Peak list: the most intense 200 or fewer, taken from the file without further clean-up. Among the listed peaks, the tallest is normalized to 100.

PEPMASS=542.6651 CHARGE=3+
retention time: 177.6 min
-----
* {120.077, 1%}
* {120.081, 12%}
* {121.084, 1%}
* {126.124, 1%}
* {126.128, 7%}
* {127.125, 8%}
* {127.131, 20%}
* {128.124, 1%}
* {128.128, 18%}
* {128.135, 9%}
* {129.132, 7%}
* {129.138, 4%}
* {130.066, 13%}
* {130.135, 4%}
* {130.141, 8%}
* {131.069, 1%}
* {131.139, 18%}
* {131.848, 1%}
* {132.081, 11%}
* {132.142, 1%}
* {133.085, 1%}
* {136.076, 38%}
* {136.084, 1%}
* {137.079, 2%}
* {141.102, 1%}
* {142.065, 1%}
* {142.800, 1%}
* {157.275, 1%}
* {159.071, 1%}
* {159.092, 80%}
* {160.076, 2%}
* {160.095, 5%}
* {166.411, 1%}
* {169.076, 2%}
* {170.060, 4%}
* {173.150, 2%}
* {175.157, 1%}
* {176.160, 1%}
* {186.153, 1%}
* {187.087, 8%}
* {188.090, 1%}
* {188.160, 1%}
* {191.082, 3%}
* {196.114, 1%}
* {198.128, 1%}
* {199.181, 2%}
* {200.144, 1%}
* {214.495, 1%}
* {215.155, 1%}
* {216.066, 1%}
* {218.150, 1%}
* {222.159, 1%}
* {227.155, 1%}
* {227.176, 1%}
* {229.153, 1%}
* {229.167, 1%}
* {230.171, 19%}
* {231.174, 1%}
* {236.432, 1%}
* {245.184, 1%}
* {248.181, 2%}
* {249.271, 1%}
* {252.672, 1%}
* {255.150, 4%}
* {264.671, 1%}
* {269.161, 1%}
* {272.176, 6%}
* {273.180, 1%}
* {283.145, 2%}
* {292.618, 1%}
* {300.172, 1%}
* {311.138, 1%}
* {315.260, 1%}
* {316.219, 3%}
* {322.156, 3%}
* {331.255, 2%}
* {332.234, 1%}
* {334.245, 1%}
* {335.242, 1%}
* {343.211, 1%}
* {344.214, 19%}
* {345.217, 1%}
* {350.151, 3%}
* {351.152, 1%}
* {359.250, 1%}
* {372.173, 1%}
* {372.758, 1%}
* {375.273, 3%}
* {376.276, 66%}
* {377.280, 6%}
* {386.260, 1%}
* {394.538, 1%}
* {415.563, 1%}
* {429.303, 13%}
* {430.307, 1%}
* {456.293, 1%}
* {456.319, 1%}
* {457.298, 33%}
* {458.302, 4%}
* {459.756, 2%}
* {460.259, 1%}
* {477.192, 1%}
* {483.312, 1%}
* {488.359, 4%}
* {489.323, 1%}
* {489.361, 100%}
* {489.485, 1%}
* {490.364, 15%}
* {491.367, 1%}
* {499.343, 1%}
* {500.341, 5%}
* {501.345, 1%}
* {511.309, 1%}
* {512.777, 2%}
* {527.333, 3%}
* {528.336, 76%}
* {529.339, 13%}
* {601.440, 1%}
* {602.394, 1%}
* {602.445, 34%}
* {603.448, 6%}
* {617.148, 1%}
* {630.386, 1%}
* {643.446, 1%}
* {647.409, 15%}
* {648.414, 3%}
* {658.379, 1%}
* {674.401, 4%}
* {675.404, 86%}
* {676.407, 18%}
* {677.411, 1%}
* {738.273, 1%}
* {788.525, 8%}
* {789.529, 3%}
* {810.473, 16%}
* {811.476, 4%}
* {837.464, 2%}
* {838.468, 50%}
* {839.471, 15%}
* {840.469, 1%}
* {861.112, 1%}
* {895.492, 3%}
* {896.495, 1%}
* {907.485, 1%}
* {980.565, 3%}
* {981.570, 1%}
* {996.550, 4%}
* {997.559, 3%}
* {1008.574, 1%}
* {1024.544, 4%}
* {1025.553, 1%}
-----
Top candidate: [TMT6plex]-NLAFYWILK[TMT6plex] (confidence 0.99)
Modified residues: a TMT 6/10/11-plex tag on the N-terminus and a TMT 6/10/11-plex tag on K9; Monoisotopic mass: 1624.9747 Da; Protein: Retinoid-inducible serine carboxypeptidase (SCPEP1, Q9HB40); Residues: 420-428; Precursor neutral mass: 1624.973 Da
Peaks accounted for: 120.081 [imm. F], 121.084 [imm. F iso1], 126.124 [reporter], 126.128 [reporter], 127.125 [reporter], 127.131 [reporter], 128.124 [reporter], 128.128 [reporter], 128.135 [reporter], 129.132 [reporter], 129.138 [reporter], 130.135 [reporter], 130.141 [reporter], 131.139 [reporter], 132.142 [reporter iso1], 136.076 [imm. Y], 137.079 [imm. Y iso1], 159.092 [imm. W], 160.095 [imm. W iso1], 199.181 [internal IL-CO], 227.176 [internal IL], 230.171 [tag ion], 231.174 [tag ion iso1], 245.184 [y_2++], 272.176 [internal WI-CO], 273.180 [internal WI-CO iso1], 283.145 [internal FY-CO], 300.172 [internal WI], 311.138 [internal FY], 316.219 [a_1], 322.156 [internal YW-CO], 344.214 [b_1], 345.217 [b_1 iso1], 350.151 [internal YW], 351.152 [internal YW iso1], 359.250 [y_1-NH3], 376.276 [y_1], 377.280 [y_1 iso1], 429.303 [a_2], 430.307 [a_2 iso1], 457.298 [b_2], 458.302 [b_2 iso1], 489.361 [y_2], 490.364 [y_2 iso1], 491.367 [y_2 iso2], 500.341 [a_3], 501.345 [a_3 iso1], 511.309 [b_3-NH3], 528.336 [b_3], 529.339 [b_3 iso1], 602.445 [y_3], 603.448 [y_3 iso1], 647.409 [a_4], 648.414 [a_4 iso1], 658.379 [b_4-NH3], 675.404 [b_4], 676.407 [b_4 iso1], 677.411 [b_4 iso2], 788.525 [y_4], 789.529 [y_4 iso1], 810.473 [a_5], 811.476 [a_5 iso1], 838.468 [b_5], 839.471 [b_5 iso1], 840.469 [b_5 iso2], 996.550 [a_6], 997.559 [a_6 iso1], 1024.544 [b_6], 1025.553 [b_6 iso1]

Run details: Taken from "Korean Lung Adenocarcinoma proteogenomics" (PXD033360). The specimen is from Homo sapiens. The proteins had been digested by trypsin. MS/MS on Q Exactive, fragmentation by HCD.